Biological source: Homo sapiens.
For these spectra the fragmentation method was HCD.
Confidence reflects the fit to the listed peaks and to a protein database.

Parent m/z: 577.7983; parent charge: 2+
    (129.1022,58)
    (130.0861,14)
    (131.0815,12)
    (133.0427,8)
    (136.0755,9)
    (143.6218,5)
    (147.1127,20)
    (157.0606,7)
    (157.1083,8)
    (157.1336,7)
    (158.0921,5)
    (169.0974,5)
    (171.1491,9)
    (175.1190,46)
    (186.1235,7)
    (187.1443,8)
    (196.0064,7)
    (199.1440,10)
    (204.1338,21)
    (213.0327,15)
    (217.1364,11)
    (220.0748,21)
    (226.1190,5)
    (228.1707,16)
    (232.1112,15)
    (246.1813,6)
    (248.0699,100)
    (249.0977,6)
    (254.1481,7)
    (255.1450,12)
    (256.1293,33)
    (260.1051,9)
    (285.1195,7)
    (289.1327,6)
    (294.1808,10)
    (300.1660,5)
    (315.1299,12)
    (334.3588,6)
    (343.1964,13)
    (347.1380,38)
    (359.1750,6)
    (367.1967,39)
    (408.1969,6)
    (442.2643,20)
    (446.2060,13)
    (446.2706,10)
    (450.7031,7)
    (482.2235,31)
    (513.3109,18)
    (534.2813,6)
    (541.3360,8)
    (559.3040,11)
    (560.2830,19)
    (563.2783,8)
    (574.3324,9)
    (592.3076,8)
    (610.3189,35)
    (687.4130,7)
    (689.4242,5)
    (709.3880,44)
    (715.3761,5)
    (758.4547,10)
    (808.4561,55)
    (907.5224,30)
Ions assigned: y1 (147.1127), y2 (204.1338), y3 (367.1967), y4 (482.2235), y5 (610.3189), y6 (709.3880), y7 (808.4561), y8 (907.5224), y9(2+) (534.2813), b2 (248.0699), b3 (347.1380), b4 (446.2060), y1-18 (129.1022), y1-17 (130.0861), y2-18 (186.1235), y5-18 (592.3076), a2 (220.0748), internal VV-28 (171.1491), internal VV (199.1440), internal VK (228.1707), internal C(cam)V-28 (232.1112), internal C(cam)V (260.1051), internal VKD (343.1964), internal C(cam)VV (359.1750), internal VVKD (442.2643), imm. C(cam) (133.0427), imm. Y (136.0755)
Plausible peptides: {"SC(cam)VVVKDYGK": 0.99}
Mods: carbamidomethylation on C2; Elemental formula: C50H83N13O16S; Calculated mass: 1153.5801 Da; Precursor error: +1.6 ppm; Cleavages seen: 9 of 9; Protein's organism: Homo sapiens; Observed mass: 1153.582 Da